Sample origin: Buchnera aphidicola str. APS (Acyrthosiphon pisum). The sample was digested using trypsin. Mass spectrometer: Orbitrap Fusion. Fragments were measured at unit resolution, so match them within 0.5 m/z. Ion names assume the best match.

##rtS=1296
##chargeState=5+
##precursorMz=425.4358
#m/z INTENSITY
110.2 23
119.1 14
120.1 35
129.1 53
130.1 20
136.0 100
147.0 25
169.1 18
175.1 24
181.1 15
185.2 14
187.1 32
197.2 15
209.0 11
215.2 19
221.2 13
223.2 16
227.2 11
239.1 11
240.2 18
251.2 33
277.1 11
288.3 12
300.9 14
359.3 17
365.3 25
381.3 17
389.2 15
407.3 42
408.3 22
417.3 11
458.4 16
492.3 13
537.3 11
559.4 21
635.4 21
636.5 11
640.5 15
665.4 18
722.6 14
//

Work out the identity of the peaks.
mz,ion
147.0,y1
665.4,y5
458.4,y7^2
640.5,y10^2
407.3,b3
129.1,y1-H2O
389.2,b3-H2O
251.2,a2
110.2,imm. H
120.1,imm. F
136.0,imm. Y

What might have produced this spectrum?
YDQKIPVHINHINTFRK
Confidence: 0.99
Could also be: none found